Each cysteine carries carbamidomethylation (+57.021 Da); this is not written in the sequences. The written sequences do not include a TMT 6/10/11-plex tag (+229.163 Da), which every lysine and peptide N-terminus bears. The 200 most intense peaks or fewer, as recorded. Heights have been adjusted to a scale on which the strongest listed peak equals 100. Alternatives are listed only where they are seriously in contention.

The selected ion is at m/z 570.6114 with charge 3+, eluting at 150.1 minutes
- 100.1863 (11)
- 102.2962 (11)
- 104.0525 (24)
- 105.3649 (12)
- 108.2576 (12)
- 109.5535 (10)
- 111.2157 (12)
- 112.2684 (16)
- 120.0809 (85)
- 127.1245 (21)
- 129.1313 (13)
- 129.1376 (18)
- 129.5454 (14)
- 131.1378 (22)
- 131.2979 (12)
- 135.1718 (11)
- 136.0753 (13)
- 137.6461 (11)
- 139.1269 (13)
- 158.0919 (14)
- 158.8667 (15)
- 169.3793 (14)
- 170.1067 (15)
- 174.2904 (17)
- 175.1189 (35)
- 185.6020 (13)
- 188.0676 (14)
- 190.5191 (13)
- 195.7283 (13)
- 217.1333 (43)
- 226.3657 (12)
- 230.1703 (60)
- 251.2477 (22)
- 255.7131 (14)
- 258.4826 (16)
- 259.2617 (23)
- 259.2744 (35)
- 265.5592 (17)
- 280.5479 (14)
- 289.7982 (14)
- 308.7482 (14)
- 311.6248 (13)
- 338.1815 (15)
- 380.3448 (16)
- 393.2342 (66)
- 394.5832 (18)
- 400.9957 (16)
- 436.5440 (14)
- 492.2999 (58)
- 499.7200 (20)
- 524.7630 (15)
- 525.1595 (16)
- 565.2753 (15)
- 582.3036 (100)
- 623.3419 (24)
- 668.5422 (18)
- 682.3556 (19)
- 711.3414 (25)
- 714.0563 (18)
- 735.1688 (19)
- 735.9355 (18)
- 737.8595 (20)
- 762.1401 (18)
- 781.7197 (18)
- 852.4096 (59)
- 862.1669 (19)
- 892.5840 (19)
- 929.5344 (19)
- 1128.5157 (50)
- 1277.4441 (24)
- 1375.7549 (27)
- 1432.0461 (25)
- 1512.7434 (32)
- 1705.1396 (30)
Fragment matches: y1 (175.12) | y2 (338.18) | y4 (582.30) | y5 (711.34) | b1 (393.23) | b2 (492.30) | b3 (623.34) | b5 (852.41) | b7 (1128.52) | y1-NH3 (158.09) | y4-NH3 (565.28) | imm M (104.05) | imm F (120.08) | imm Y (136.08) | cleaved tag (230.17) | reporter ion (127.12) | reporter ion (129.13) | reporter ion (129.14) | reporter ion (131.14)
Sequence: YVMNDFEPFYR
Confidence: 0.99
Modifications: only the fixed ones
Elemental formula: C78[13C]4H113N16[15N]O21S
Share of listed intensity explained: 43%
Backbone bonds with an ion: 8 of 10
Source protein: Vitellogenin (MGAL_10B083961, A0A8B6F3S5)
Location: 2149-2159
Taxon: Mytilus galloprovincialis
Precursor neutral mass: 1708.812 Da

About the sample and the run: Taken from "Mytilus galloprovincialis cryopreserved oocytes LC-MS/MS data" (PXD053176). Sample source (organism): Mytilus galloprovincialis. Experimental condition: material: oocytes; multiplexed conditions: seawater control, DMSO 1.5 M, ethylene glycol 1.5 M, each cryoprotectant with flash freezing or monitored slow freezing; fraction: 6. Digestion of the proteins employed trypsin. Mass spectrometer: LTQ Orbitrap Elite.